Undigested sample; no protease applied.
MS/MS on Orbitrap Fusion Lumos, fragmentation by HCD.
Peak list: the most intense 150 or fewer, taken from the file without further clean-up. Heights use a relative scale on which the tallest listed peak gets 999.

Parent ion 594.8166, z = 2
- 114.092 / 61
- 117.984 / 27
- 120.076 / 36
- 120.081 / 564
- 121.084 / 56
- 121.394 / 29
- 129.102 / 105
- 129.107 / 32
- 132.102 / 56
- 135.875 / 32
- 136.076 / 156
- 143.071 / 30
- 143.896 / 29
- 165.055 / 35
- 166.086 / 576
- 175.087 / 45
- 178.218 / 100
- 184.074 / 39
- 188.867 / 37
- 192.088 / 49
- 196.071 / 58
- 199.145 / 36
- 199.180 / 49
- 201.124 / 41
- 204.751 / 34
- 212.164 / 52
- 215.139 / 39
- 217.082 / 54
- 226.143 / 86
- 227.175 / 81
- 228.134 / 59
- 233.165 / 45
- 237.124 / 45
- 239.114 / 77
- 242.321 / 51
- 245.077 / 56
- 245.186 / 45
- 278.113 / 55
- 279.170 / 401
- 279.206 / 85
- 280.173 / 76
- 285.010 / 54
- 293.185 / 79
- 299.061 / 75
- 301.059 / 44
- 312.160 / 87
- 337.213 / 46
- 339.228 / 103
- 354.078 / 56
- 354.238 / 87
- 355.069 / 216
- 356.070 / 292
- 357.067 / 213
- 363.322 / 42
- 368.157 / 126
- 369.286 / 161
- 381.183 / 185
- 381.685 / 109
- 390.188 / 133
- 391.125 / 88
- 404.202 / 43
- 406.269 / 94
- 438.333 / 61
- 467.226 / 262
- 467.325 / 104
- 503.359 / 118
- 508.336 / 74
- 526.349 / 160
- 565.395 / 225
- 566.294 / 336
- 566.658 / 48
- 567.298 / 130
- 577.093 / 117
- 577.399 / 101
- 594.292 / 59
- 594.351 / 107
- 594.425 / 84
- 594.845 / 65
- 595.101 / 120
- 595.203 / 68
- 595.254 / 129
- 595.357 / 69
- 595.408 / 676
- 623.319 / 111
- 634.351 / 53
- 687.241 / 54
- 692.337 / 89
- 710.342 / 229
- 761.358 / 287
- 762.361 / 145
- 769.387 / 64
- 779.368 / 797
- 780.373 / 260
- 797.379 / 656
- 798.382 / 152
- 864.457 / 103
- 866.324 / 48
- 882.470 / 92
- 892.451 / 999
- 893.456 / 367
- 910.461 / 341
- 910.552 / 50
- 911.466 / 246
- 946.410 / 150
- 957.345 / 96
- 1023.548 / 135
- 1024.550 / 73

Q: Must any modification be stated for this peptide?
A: Modifications to report: none.

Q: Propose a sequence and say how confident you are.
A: THEVVGSSLLF (confidence 99%)

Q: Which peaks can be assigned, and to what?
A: 166.086 = y_1 | 279.170 = y_2 | 239.114 = b_2 | 368.157 = b_3 | 467.226 = b_4 | 566.294 = b_5 | 623.319 = b_6 | 312.160 = b_6++ | 710.342 = b_7 | 797.379 = b_8 | 910.461 = b_9 | 1023.548 = b_10 | 692.337 = b_7-H2O | 779.368 = b_8-H2O | 390.188 = b_8-H2O++ | 892.451 = b_9-H2O | 769.387 = a_8 | 882.470 = a_9 | 199.145 = internal VV | 199.180 = internal LL-CO | 201.124 = internal SL | 227.175 = internal LL | 120.081 = imm. F | 121.084 = imm. F M+1 | 280.173 = y_2 M+1 | 567.298 = b_5 M+1 | 780.373 = b_8-H2O M+1 | 798.382 = b_8 M+1 | 893.456 = b_9-H2O M+1 | 911.466 = b_9 M+1 | 1024.550 = b_10 M+1

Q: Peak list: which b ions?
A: b2, b3, b4, b5, b6, b7, b8, b9 and b10.

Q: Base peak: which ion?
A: The peak at m/z 892.451 is assigned to b_9-H2O, which represents the first 9 residues (THEVVGSSL), charge 1+ after loss of water.

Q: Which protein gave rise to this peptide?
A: Inositol-trisphosphate 3-kinase C (ITPKC, Q96DU7), residues 614 to 624.